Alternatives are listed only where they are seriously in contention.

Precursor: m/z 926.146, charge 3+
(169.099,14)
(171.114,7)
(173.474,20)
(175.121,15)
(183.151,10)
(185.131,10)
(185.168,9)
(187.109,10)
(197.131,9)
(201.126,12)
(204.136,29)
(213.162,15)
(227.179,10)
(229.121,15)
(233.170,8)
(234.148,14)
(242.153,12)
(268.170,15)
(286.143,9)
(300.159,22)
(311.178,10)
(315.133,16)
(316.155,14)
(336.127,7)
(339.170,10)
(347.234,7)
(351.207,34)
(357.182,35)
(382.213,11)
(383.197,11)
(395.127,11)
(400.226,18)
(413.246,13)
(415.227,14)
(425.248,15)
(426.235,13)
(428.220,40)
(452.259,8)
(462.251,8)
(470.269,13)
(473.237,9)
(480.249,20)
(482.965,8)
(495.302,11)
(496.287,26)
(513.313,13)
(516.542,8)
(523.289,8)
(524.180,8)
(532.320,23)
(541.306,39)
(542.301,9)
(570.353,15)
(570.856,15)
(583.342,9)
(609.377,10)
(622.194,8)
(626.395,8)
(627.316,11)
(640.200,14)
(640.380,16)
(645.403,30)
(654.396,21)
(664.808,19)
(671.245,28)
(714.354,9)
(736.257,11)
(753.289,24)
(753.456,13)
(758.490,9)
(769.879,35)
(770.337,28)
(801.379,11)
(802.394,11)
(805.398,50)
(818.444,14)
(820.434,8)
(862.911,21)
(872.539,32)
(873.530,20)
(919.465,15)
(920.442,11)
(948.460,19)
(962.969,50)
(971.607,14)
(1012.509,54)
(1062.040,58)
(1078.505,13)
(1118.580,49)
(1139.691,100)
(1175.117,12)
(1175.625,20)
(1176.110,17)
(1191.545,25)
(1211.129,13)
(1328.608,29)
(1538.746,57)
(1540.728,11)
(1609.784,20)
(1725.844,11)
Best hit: AGLDALLVVSLN(deam)APIHNEFSSFEFGK (secure, 99%)
Modifications: deamidation on N12
Molecular formula: C128H194N30O39
Calculated mass: 2775.4119 Da
Cleavages seen: 19 of 25
Precursor neutral mass: 2775.416 Da
Order not shown by the fragments: A1-L3, S10-L11, P14-I15, N17-E18, G25-K26
Assignments:
ion	m/z
AP internal	169.099
GL internal	171.114
AL internal	185.131
LV-CO internal	185.168
y_2-NH3	187.109
SL internal	201.126
y_2	204.136
LV internal	213.162
LL internal	227.179
LD internal	229.121
b_3	242.153
GLD internal	286.143
LDA internal	300.159
SLN(deam) internal	316.155
b_4-H2O	339.170
y_3	351.207
b_4	357.182
a_5	400.226
LDAL internal	413.246
b_5	428.220
PIHN internal	462.251
y_4	480.249
a_6	513.313
b_6-H2O	523.289
b_6	541.306
a_7	626.395
y_5	627.316
b_7	654.396
y_11^2+	664.808
y_6	714.354
b_8	753.456
y_13^2+	769.879
y_7	801.379
y_14^2+	805.398
y_15^2+	862.911
y_8	948.460
y_17^2+	962.969
y_18^2+	1012.509
y_19^2+	1062.040
y_20^2+	1118.580
y_21^2+	1175.117
y_21^2+ iso1	1175.625
y_10	1191.545
y_11	1328.608
y_13	1538.746
y_14	1609.784

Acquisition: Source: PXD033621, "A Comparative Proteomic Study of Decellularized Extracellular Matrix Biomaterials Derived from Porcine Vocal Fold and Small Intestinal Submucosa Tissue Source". Biological source: Sus scrofa. Recorded for this sample: material: small intestinal submucosa; treatment: decellularized (commercial). Digestion of the proteins employed trypsin. MS used: Orbitrap Fusion.